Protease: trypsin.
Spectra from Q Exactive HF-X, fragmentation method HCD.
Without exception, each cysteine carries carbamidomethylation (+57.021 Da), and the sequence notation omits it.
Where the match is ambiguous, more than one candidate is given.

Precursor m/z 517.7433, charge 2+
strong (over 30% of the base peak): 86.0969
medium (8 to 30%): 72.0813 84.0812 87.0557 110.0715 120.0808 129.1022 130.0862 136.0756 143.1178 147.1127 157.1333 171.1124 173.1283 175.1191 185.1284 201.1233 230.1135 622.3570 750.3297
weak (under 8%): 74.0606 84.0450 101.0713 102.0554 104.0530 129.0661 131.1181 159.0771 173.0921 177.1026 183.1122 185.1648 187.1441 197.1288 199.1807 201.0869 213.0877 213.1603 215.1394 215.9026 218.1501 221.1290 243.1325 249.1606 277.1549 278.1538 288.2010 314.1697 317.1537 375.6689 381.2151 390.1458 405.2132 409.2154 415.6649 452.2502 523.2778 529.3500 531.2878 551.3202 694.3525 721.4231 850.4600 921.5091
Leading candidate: GLNPEDFDK
Posterior probability: 99%
Modifications: none
Precursor error: +0.4 ppm
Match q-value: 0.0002
Order taken from the database: G1-L2, P4-D8
Ion assignments:
imm L/I: 86.0969
a2: 143.1178
y1-H2O: 129.1022
y1: 147.1127
imm F: 120.0808
imm K-NH3: 84.0812
imm N: 87.0557
y1-NH3: 130.0862
y6: 750.3297
b2: 171.1124
imm E-H2O: 84.0450
imm E: 102.0554
y6²⁺: 375.6689
Looks chimeric with: LAEVAVAYAK/2 at m/z 517.80, with b2 185.1284, y2 218.1501, b3 314.1697, y3 381.2151, y4 452.2502, y5 551.3202, y6 622.3570, y7 721.4231, y9 921.5091